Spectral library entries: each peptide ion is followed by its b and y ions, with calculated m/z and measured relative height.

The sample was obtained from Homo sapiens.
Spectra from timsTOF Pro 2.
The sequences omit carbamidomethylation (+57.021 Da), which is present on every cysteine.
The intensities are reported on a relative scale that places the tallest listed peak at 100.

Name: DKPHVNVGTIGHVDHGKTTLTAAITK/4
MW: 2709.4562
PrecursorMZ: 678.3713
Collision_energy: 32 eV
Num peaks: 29
239.624 34 b4^2
244.129 24 b2
248.160 9 y2
361.245 10 y3
395.714 19 b7^2
474.749 54 b9^2
478.241 22 b4
503.319 11 y5
524.324 39 y10^2
531.291 28 b10^2
577.309 28 b5
604.366 9 y6
621.364 78 y12^2
628.331 25 b12^2
677.865 36 b13^2
678.878 100 y13^2
717.451 11 y7
728.412 20 y14^2
735.378 43 b14^2
796.941 9 y15^2
818.498 18 y8
825.452 42 y16^2
847.442 28 b8
919.546 10 y9
948.490 45 b9
961.029 23 y19^2
1010.563 22 y20^2
1117.119 10 y22^2
1118.595 9 b11

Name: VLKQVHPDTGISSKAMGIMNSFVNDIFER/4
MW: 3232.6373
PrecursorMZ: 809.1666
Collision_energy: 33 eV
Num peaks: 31
397.196 100 y6^2
446.730 28 y7^2
451.230 45 y3
459.264 83 b8^2
520.264 23 y8^2
564.314 30 y4
568.382 46 b5
594.840 29 b11^2
638.356 74 b12^2
679.341 47 y5
686.322 57 y11^2
705.441 56 b6
745.920 13 b14^2
781.438 56 b15^2
793.384 37 y6
846.959 28 b16^2
892.452 13 y7
917.520 14 b8
997.532 52 b19^2
1023.493 69 y18^2
1039.521 26 y8
1054.553 11 b20^2
1098.069 29 b21^2
1108.546 45 y20^2
1126.553 11 y9
1159.069 69 y21^2
1171.603 63 b22^2
1240.596 40 y10
1484.720 11 y12
1490.833 23 b14
1561.870 25 b15

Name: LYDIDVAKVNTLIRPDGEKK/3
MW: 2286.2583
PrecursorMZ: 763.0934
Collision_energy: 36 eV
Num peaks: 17
392.182 51 b3
415.230 13 y7^2
461.272 70 y4
616.830 24 b11^2
635.859 31 y11^2
685.394 53 y12^2
784.960 56 y14^2
790.398 81 b7
834.494 26 y15^2
892.007 26 y16^2
914.004 11 b16^2
942.515 43 b17^2
948.549 27 y17^2
1006.063 11 y18^2
1007.036 64 b18^2
1087.594 100 y19^2
1345.736 23 b12